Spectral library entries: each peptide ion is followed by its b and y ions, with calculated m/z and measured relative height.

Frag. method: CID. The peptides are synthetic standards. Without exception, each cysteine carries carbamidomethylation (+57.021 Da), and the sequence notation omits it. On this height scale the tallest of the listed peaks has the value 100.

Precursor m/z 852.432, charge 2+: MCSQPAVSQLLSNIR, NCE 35
288.203[9] "y_2"
292.078[18] "b_2"
379.110[7] "b_3"
402.246[9] "y_3"
465.772[2] "y_8++"
489.278[62] "y_4"
507.169[27] "b_4"
599.351[16] "y_11++"
602.362[27] "y_5"
604.222[4] "b_5"
663.380[7] "y_12++"
675.259[9] "b_6"
706.896[4] "y_13++"
715.446[18] "y_6"
774.327[36] "b_7"
786.912[13] "y_14++"
843.505[38] "y_7"
861.359[2] "b_8"
930.537[87] "y_8"
989.418[7] "b_9"
1029.605[13] "y_9"
1100.642[7] "y_10"
1102.502[9] "b_10"
1197.695[100] "y_11"
1215.586[11] "b_11"
1302.618[2] "b_12"
1325.754[2] "y_12"
1412.786[9] "y_13"

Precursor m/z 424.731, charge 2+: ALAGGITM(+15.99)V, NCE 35
185.128[14] "b_2"
256.166[6] "b_3"
265.122[13] "y_2"
313.187[3] "b_4"
366.169[100] "y_3"
370.208[5] "b_5"
479.253[3] "y_4"
483.293[75] "b_6"
536.275[5] "y_5"
584.340[15] "b_7"
593.296[12] "y_6"
664.333[34] "y_7"
731.376[62] "b_8"

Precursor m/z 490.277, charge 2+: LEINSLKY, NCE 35
182.081[23] "y_1"
243.134[55] "b_2"
310.176[12] "y_2"
356.218[7] "b_3"
369.213[3] "y_6++"
399.740[4] "b_7++"
423.260[5] "y_3"
470.261[4] "b_4"
510.292[8] "y_4"
557.293[6] "b_5"
624.335[29] "y_5"
670.377[24] "b_6"
737.419[100] "y_6"
798.472[30] "b_7"
866.462[8] "y_7"

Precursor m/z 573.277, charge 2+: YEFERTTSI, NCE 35
219.134[14] "y_2"
293.113[43] "b_2"
320.182[2] "y_3"
421.229[2] "y_4"
427.224[5] "y_7++"
440.182[6] "b_3"
464.214[6] "b_7++"
507.730[20] "b_8++"
706.373[17] "y_6"
725.325[8] "b_5"
826.373[7] "b_6"
853.441[100] "y_7"
927.421[30] "b_7"
982.484[3] "y_8"
1014.453[10] "b_8"

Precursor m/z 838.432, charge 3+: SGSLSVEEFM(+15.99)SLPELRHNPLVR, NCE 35
345.177[2] "b_4"
368.217[4] "y_6++"
432.209[3] "b_5"
446.267[4] "y_7++"
484.324[2] "y_4"
502.809[7] "y_8++"
531.277[4] "b_6"
567.331[5] "y_9++"
598.367[3] "y_5"
615.857[61] "y_10++"
660.320[5] "b_7"
672.399[9] "y_11++"
715.915[14] "y_12++"
735.426[6] "y_6"
789.362[14] "b_8"
862.967[25] "y_14++"
889.935[2] "b_16++"
891.527[2] "y_7"
927.488[39] "y_15++"
936.431[2] "b_9"
958.465[5] "b_17++"
992.009[100] "y_16++"
1004.611[2] "y_8"
1015.486[5] "b_18++"
1041.544[54] "y_17++"
1064.012[2] "b_19++"
1083.466[6] "b_10"
1085.060[75] "y_18++"
1120.554[2] "b_20++"
1133.654[3] "y_9"
1141.602[9] "y_19++"
1170.498[6] "b_11"
1185.118[4] "y_20++"
1283.582[3] "b_12"

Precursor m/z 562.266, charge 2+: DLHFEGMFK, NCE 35
294.181[3] "y_2"
366.177[12] "b_3"
448.210[100] "y_7++"
482.243[7] "y_4"
504.752[29] "y_8++"
513.246[3] "b_4"
611.286[10] "y_5"
642.288[5] "b_5"
699.310[1] "b_6"
758.354[40] "y_6"
830.350[5] "b_7"
895.413[9] "y_7"
977.419[5] "b_8"

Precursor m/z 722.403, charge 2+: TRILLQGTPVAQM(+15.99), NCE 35
258.156[4] "b_2"
294.112[8] "y_2"
365.149[22] "y_3"
371.240[3] "b_3"
391.748[1] "b_7++"
442.272[2] "b_8++"
464.217[2] "y_4"
484.324[14] "b_4"
540.332[3] "b_10++"
561.270[100] "y_5"
575.851[5] "b_11++"
597.408[30] "b_5"
639.880[31] "b_12++"
662.318[8] "y_6"
725.467[1] "b_6"
782.488[6] "b_7"
847.398[19] "y_8"
883.536[98] "b_8"
960.482[12] "y_9"
1073.566[2] "y_10"
1079.657[51] "b_10"
1150.694[27] "b_11"
1186.650[5] "y_11"
1278.753[22] "b_12"

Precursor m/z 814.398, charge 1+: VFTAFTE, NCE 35
249.108[6] "y_2"
348.192[8] "b_3"
396.177[27] "y_3"
419.229[41] "b_4"
467.214[18] "y_4"
566.297[100] "b_5"
568.261[45] "y_5"
667.345[86] "b_6"
715.330[6] "y_6"

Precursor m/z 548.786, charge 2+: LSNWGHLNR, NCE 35
175.119[2] "y_1"
201.123[4] "b_2"
289.162[6] "y_2"
315.166[3] "b_3"
391.706[4] "y_6++"
402.246[10] "y_3"
448.728[19] "y_7++"
492.244[22] "y_8++"
501.246[4] "b_4"
539.305[100] "y_4"
596.326[26] "y_5"
695.326[5] "b_6"
782.406[13] "y_6"
808.410[5] "b_7"
896.449[8] "y_7"
922.453[4] "b_8"
983.481[2] "y_8"